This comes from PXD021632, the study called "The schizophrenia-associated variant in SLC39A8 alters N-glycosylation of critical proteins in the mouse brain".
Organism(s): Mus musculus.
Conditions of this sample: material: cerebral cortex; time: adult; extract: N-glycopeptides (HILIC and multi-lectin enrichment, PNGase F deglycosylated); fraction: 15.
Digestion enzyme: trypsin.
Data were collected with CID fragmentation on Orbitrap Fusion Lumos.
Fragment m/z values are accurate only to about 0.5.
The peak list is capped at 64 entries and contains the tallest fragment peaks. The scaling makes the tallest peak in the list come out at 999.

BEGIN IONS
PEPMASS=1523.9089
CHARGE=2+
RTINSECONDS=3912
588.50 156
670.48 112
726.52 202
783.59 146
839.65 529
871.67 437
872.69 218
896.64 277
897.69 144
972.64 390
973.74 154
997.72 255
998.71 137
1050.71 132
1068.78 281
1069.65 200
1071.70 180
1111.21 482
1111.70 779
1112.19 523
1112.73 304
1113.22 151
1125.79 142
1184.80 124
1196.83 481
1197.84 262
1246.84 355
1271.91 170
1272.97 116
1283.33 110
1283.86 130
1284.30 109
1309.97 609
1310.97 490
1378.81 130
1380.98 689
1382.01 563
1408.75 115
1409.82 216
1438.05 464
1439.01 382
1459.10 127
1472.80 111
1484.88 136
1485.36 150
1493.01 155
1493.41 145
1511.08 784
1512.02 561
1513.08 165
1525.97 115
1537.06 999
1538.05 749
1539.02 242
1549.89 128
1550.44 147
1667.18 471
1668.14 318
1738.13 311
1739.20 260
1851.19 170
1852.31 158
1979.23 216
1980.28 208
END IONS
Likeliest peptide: (+229.16)-VGGINLLTAGALAGVPAASLVTPADVIK(+229.16)
Probability correct: 99%
Mods: a TMT 6/10/11-plex tag on the N-terminus and a TMT 6/10/11-plex tag on K28
Elemental formula: C133[13C]8H242N32[15N]2O39
Monoisotopic mass: 3045.8208 Da
Backbone bonds with an ion: 17 of 27
Source protein: Electrogenic aspartate/glutamate antiporter SLC25A12, mitochondrial (Slc25a12, Q8BH59)
Residues: 516-543
Precursor neutral mass: 3045.803 Da
Ions assigned:
| m/z | ion |
|---|---|
| 588.50 | y3 |
| 670.48 | b5 |
| 783.59 | b6 |
| 871.67 | y6 |
| 872.69 | y6 13C |
| 896.64 | b7 |
| 897.69 | b7 13C |
| 972.64 | y7 |
| 973.74 | y7 13C |
| 997.72 | b8 |
| 998.71 | b8 13C |
| 1050.71 | b9-H2O |
| 1068.78 | b9 |
| 1069.65 | b9 13C |
| 1071.70 | y8 |
| 1125.79 | b10 |
| 1184.80 | y9 |
| 1196.83 | b11 |
| 1197.84 | b11 13C |
| 1271.91 | y10 |
| 1272.97 | y10 13C |
| 1309.97 | b12 |
| 1310.97 | b12 13C |
| 1380.98 | b13 |
| 1382.01 | b13 13C |
| 1438.05 | b14 |
| 1439.01 | b14 13C |
| 1493.01 | y13-H2O |
| 1511.08 | y13 |
| 1512.02 | y13 13C |
| 1537.06 | b15 |
| 1538.05 | b15 13C |
| 1667.18 | y15 |
| 1668.14 | y15 13C |
| 1738.13 | y16 |
| 1739.20 | y16 13C |
| 1851.19 | y17 |
| 1852.31 | y17 13C |
| 1979.23 | y19 |
| 1980.28 | y19 13C |